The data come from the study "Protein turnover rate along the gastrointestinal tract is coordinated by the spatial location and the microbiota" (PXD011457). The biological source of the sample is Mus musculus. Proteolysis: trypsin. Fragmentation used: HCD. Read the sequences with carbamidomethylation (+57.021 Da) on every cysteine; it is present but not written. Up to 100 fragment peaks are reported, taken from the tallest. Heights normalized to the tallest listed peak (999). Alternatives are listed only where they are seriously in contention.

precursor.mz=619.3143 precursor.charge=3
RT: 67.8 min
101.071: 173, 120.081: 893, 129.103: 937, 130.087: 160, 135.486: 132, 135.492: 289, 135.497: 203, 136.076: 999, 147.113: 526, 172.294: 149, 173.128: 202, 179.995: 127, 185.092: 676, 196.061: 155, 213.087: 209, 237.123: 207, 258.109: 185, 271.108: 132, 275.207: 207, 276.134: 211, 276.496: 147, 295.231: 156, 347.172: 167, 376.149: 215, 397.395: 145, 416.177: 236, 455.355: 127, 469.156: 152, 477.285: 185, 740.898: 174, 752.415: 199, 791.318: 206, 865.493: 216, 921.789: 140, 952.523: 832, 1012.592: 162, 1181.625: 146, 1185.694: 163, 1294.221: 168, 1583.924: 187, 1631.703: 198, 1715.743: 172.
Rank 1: DPYTGEQISLFQAMKK
Match confidence: near certain
Modifications: none; Mass error: +1.3 ppm; Share of listed intensity explained: 68%; Backbone bonds with an ion: 9 of 15; Source protein: Plectin (Plec, Q9QXS1); Protein positions: 2923-2938; Organism: Mus musculus
Matched peaks:
101.071,imm Q
120.081,imm F
129.103,y1-H2O
130.087,y1-NH3
136.076,imm Y
147.113,y1
185.092,a2
213.087,b2
258.109,internal-EQ
275.207,y2
276.134,internal-FQ
347.172,internal-FQA
376.149,b3
416.177,internal-TGEQ
477.285,y4
740.898,y13^2+
752.415,y6
791.318,b7
865.493,y7
952.523,y8